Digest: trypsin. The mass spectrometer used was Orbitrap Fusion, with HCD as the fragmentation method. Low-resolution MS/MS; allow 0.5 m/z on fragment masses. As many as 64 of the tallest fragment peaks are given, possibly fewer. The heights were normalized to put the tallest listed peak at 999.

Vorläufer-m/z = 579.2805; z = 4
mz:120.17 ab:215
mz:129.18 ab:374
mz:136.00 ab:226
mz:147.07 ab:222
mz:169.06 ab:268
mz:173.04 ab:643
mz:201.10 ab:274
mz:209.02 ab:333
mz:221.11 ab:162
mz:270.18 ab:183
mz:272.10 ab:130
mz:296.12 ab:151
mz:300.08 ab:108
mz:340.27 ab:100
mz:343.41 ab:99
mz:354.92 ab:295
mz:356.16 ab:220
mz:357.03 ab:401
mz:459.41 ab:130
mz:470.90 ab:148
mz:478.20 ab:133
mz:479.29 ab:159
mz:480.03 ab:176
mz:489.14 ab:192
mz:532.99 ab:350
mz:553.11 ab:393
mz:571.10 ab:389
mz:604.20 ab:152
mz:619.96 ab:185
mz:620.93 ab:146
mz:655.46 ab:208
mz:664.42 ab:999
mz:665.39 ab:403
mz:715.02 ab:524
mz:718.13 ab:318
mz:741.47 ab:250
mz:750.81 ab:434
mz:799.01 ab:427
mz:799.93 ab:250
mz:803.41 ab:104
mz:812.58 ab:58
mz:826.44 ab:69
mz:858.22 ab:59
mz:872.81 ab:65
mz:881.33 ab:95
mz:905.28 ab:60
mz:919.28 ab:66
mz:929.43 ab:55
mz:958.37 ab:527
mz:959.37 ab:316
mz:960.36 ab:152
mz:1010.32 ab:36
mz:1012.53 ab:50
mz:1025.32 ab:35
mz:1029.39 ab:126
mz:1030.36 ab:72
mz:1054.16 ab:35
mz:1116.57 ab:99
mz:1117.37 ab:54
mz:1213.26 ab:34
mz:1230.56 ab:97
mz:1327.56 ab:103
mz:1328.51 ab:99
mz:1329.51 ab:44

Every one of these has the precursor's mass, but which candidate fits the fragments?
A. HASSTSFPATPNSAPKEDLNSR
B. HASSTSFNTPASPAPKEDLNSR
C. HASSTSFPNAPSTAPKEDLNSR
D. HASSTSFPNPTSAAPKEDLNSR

Candidate A: HASSTSFPATPNSAPKEDLNSR. Ion types: b and y; matched: 20 for A, 17 for B, 16 for C and 16 for D.

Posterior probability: 0.99
Fragment assignments:
- 664.42: y12 2+
- 958.37: y8
- 715.02: y13 2+
- 750.81: y14 2+
- 799.01: y15 2+
- 553.11: b6-H2O
- 571.10: b6
- 532.99: y15 3+
- 209.02: b2
- 718.13: b7
- 959.37: y8 isotope
- 741.47: y14-H2O 2+
- 120.17: imm. F
- 655.46: y12-H2O 2+
- 489.14: y4
- 604.20: y5
- 296.12: b3
- 1029.39: y9
- 1327.56: y12
- 1328.51: y12 isotope
- 1116.57: y10
- 1230.56: y11
- 1030.36: y9 isotope
- 872.81: y16 2+
- 858.22: a9
- 1117.37: y10 isotope
- 1012.53: y9-NH3
- 1010.32: y19 2+